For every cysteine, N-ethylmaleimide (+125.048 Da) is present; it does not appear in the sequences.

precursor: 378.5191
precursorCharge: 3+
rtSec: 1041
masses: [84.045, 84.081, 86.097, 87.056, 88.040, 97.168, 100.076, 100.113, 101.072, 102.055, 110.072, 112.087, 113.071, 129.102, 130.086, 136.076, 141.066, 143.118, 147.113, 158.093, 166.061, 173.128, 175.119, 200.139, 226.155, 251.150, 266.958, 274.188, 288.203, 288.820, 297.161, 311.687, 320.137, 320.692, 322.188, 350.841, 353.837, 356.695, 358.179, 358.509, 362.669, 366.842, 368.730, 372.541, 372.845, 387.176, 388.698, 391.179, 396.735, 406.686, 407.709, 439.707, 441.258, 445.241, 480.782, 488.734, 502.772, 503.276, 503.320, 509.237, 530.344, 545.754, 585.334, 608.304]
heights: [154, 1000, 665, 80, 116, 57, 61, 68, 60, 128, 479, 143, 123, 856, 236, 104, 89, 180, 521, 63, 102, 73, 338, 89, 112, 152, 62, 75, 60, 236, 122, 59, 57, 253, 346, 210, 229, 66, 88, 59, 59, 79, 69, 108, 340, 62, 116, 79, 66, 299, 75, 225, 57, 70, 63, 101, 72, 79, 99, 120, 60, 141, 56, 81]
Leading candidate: (+26.02)-GGERDRDFR, 80% or something else, 20%
Measured neutral mass: 1132.535 Da
Labelled peaks: 175.119 [y1]; 322.188 [y2]; 297.161 [y4²⁺]; 288.820 [y6³⁺]; 350.841 [y8³⁺]; 84.045 [b1]; 141.066 [b2]; 406.686 [b7²⁺]; 158.093 [y1-NH3]; 488.734 [y7-NH3²⁺]; 113.071 [a2]; 372.845 [prec-NH3³⁺]; 88.040 [Imm-D]; 102.055 [Imm-E]; 112.087 [Imm-R-NH3]

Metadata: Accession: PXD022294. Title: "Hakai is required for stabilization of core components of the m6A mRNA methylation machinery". The sample was prepared from Drosophila melanogaster. The sample: strain: S2R+; material: cells; genotype: control knockdown (lacZ dsRNA). Digested with trypsin. Mass spectrometer Q Exactive Plus, fragmentation HCD.